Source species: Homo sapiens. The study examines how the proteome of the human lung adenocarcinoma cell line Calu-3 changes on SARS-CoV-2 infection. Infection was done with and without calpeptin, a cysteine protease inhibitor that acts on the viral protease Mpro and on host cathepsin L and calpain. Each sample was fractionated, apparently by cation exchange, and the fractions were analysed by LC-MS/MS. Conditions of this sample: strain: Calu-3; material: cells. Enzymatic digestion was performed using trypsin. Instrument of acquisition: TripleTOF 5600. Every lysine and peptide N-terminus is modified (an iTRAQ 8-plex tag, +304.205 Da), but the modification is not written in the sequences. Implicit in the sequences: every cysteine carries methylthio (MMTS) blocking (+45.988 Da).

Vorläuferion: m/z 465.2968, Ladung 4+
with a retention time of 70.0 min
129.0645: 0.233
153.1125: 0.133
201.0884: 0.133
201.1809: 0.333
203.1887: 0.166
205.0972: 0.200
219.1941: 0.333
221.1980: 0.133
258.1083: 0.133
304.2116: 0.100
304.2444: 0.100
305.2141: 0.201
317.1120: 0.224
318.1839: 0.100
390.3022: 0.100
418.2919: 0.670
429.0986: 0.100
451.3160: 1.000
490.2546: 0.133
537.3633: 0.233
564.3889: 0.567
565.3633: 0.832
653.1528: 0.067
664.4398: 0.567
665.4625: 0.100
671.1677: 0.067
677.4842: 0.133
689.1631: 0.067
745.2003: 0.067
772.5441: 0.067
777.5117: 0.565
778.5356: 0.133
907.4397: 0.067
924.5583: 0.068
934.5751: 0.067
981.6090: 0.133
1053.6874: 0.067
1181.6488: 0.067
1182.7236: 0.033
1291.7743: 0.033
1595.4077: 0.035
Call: LFVLFGAEILK [0.99]
Modifications: only the fixed ones | Monoisotopic mass: 1857.1589 Da | Bonds covered: 8 of 10 | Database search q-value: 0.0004 | Protein match: Transaldolase (TALDO1, P37837) | Location: 87-97 | Taxon: Homo sapiens | Measured neutral mass: 1857.158 Da
Assignments:
| m/z | ion |
|---|---|
| 129.0645 | GA internal |
| 205.0972 | FG internal |
| 258.1083 | GAE internal |
| 305.2141 | whole tag |
| 390.3022 | a1 |
| 418.2919 | b1 |
| 451.3160 | y1 |
| 537.3633 | a2 |
| 565.3633 | b2 |
| 664.4398 | b3 |
| 677.4842 | y3 |
| 777.5117 | b4 |
| 934.5751 | y6 |
| 981.6090 | b6 |